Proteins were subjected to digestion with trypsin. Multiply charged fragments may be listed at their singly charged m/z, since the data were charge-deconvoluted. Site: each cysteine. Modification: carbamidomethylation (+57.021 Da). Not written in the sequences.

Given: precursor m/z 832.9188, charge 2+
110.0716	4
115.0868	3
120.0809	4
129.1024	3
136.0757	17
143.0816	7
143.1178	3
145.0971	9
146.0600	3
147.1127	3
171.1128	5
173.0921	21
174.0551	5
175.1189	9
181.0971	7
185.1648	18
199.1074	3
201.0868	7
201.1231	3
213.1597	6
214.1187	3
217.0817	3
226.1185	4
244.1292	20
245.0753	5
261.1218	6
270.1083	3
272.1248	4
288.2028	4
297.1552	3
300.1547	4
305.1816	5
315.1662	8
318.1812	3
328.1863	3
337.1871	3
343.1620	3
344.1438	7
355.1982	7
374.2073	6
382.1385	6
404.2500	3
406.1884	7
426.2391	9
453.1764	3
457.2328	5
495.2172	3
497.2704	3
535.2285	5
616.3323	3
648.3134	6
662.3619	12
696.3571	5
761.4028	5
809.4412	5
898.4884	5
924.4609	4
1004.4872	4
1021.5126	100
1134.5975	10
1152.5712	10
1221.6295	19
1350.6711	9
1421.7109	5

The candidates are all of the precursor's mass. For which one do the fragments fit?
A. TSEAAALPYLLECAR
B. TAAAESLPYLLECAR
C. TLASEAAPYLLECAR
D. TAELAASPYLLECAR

The answer is B. Matches among the b and y ions: 8 for A, 14 for B, 7 for C and 8 for D.

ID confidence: very strong, 99%
Peaks accounted for:
y1 +R 175.12
y3 +CA 406.19
y4 +E 535.23
y5 +L 648.31
y6 +L 761.40
y7 +Y 924.46
y8 +P 1021.51
y9 +L 1134.60
y10 +S 1221.63
y11 +E 1350.67
y12 +A 1421.71
b2 +TA 173.09
b3 +A 244.13
b4 +A 315.17
y8-NH3 1004.49
b3-H2O 226.12
b4-H2O 297.16
a2 145.10
int(AA-CO) 115.09
int(AA) 143.08
int(AE) 201.09
int(SL) 201.12
int(AAA) 214.12
int(ES) 217.08
int(PY) 261.12
int(AAE) 272.12
int(AAAE) 343.16
int(LPY) 374.21
int(PYLLE) 616.33
immonium Y 136.08